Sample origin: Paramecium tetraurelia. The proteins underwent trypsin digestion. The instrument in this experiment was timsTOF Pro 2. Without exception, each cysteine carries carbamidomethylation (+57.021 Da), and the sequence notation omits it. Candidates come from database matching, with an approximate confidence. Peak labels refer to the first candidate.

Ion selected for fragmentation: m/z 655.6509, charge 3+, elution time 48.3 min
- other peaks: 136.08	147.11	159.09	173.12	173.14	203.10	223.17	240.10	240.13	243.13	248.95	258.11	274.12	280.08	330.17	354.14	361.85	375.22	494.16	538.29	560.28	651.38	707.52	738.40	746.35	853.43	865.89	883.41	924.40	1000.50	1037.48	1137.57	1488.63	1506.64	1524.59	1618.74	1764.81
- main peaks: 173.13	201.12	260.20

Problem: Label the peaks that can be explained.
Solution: y1 +K (147.11), y2 +I (260.20), y3 +D (375.22), y4 +Y (538.29), y6 +SL (738.40), y7 +D (853.43), y8 +F (1000.50), y9 +H (1137.57), y14 (1764.81), b2 +SL (201.12), b3 +E (330.17), y9-H2O++ (560.28), y13-NH3 (1618.74), a2 (173.13), int EQ-H2O (240.10), int LE (243.13), int EQ (258.11), immonium Y (136.08)

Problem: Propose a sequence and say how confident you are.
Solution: SLEQQNQHFDSLYDIK
Probability: 99%

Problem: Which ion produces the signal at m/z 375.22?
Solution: The ion observed at m/z 375.22 is y3. It represents the last 3 residues (DIK), charge 1+.

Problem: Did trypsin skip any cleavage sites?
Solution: No missed cleavages.

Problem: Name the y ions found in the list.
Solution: y1, y2, y3, y4, y6, y7, y8, y9 and y14.